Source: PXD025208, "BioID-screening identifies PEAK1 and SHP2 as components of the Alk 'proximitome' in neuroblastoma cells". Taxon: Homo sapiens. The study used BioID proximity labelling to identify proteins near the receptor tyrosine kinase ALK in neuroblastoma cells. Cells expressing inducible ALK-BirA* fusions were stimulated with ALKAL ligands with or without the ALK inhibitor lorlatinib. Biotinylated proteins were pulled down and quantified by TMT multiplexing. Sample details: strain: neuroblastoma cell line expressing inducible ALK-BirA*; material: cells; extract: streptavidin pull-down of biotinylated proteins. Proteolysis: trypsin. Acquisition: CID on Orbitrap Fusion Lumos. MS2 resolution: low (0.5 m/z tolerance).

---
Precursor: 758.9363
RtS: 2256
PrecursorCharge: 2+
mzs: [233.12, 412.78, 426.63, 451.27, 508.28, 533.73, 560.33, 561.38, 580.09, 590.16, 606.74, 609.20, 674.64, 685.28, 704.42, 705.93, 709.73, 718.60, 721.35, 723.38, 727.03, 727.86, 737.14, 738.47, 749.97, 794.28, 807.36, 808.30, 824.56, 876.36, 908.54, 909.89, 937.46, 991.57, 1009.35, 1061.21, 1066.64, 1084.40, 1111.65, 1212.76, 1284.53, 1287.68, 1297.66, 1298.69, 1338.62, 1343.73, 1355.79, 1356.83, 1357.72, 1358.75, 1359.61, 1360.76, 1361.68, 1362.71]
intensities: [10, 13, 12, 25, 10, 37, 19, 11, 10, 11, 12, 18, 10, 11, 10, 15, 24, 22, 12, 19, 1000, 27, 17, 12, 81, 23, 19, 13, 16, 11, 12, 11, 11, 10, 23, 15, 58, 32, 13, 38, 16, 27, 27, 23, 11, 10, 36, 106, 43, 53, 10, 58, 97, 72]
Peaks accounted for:
451.27: y1
749.97: precursor-H2O 2+
794.28: b5
1009.35: b7
1084.40: y7
Top candidate: (+304.21)-GAM(+15.99)LTNTGK(+304.21) [strong, 90%]
PTMs: a TMTpro tag on the N-terminus, oxidation on M3 and a TMTpro tag on K9
Elemental formula: C52[13C]14H115N13[15N]4O20S
Intensity explained: 8%
Cleavages seen: 4 of 8
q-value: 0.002
From protein: E3 ubiquitin-protein ligase RBBP6 (RBBP6, Q7Z6E9)
Residues: 209-217
Protein's organism: Homo sapiens